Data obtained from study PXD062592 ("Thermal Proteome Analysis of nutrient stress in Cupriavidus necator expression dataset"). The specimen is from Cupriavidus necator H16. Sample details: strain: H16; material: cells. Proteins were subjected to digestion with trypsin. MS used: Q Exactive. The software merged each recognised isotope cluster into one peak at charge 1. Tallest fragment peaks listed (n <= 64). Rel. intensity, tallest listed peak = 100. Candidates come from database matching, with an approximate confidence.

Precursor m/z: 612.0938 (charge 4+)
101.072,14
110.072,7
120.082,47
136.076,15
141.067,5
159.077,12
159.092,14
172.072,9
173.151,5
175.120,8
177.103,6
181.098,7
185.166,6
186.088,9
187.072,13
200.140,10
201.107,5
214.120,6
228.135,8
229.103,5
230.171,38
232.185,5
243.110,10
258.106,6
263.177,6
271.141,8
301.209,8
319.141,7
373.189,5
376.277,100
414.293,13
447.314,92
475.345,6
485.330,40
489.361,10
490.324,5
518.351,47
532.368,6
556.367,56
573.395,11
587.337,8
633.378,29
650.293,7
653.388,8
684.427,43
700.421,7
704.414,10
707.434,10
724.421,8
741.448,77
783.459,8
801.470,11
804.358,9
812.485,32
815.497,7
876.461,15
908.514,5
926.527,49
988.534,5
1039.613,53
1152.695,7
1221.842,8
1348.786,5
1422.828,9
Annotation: 376.277 = y1, 447.314 = y2, 741.448 = b6, 556.367 = b4, 1039.613 = b9, 926.527 = b8, 518.351 = y3, 120.082 = imm(F), 684.427 = b5, 485.330 = b3, 230.171 = tag ion, 812.485 = b7, 633.378 = y4, 876.461 = y7, 101.072 = imm(Q), 414.293 = b2, 187.072 = internal DA, 159.077 = internal DA-CO, 704.414 = y5, 243.110 = internal GAN, 200.140 = internal NI-CO, 186.088 = internal QG, 172.072 = internal NG, 1422.828 = b13, 301.209 = b1, 271.141 = internal AAQ, 724.421 = b6-NH3, 228.135 = internal NI, 1152.695 = b10, 319.141 = internal NGF, 214.120 = internal VN, 1348.786 = b12-NH3, 908.514 = b8-H2O
Best match: [+229.1629]-ALAAQGANIIVNGFGDADAAK[+229.1629], probability 0.99
Formula: C102[13C]8H179N27[15N]2O33; Monoisotopic mass: 2444.3429 Da; From protein: D-beta-hydroxybutyrate dehydrogenase (hbdH1, Q9X6U2); Neutral mass: 2444.346 Da